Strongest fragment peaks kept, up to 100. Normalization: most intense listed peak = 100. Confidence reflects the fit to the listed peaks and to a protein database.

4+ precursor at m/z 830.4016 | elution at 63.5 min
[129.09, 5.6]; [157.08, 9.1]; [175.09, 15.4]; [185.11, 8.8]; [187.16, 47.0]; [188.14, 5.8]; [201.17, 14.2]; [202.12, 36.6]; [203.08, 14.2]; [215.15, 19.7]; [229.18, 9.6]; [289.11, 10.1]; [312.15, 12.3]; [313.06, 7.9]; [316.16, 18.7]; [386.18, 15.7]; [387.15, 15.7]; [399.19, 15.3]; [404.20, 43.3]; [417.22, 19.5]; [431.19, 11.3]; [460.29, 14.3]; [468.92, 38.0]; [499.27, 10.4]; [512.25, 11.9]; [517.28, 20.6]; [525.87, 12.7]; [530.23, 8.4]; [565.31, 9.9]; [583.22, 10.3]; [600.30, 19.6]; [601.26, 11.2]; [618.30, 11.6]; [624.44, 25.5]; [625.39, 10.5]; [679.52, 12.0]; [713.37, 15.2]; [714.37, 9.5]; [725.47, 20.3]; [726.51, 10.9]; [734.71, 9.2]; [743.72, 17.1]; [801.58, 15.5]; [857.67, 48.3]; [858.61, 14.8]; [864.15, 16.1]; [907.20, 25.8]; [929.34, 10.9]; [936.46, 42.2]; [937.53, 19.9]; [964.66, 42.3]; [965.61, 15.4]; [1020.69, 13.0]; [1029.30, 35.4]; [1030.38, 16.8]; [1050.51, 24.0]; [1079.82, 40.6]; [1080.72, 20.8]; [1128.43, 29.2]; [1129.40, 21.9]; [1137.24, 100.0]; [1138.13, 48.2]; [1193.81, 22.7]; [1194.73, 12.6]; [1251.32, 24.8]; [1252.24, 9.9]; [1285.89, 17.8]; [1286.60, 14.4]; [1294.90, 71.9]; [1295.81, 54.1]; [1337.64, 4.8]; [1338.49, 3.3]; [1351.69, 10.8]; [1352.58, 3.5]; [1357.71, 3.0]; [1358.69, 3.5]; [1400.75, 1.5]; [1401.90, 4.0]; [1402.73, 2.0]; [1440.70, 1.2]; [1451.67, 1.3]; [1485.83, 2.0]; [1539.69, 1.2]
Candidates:
  SNSDITISDIDTEDVLDQHAVNPNTGAALHR: confident
Modified residues: none; Precursor error: +0.4 ppm; Matched intensity: 57%; From protein: Signal-induced proliferation-associated 1-like protein 2 (Sipa1l2, Q80TE4); Species: Mus musculus; Measured neutral mass: 3317.577 Da; Stretches of unproven order: S1-N2, L16-D17, H19-V21, P23-N24, G26-L29
Peak labels: {"y21 2+": 1137.24, "y24 2+": 1294.90, "y16 2+": 857.67, "b4": 404.20, "y18 2+": 964.66, "y9": 936.46, "y20 2+": 1079.82, "y9 2+": 468.92, "b2": 202.12, "y19 2+": 1029.30, "y17 2+": 907.20, "y6": 624.44, "y23 2+": 1251.32, "y22 2+": 1193.81, "b5": 517.28, "y7": 725.47, "y9 isotope": 937.53, "b6-H2O": 600.30, "y14 2+": 743.72, "b4-NH3": 387.15, "b4-H2O": 386.18, "y1": 175.09, "b7-H2O": 713.37, "y10 2+": 525.87, "y2": 312.15, "y13 2+": 679.52, "b6": 618.30, "y7 isotope": 726.51, "y6 isotope": 625.39, "b5-H2O": 499.27, "b3": 289.11, "y1-H2O or y2 2+": 157.08, "b2-NH3": 185.11, "y26 2+": 1401.90, "y13": 1357.71, "y14": 1485.83}

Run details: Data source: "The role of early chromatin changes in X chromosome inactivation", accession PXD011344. Species: Mus musculus. Recorded for this sample: strain: TX1072 female embryonic stem cell line or derived clone; material: embryonic stem cell nuclear extract; extract: anti-FLAG immunoprecipitation, on-bead digest. Proteolytic enzyme: trypsin. Precursors were fragmented using HCD; instrument: Orbitrap Fusion. Fragment m/z values are accurate only to about 0.5.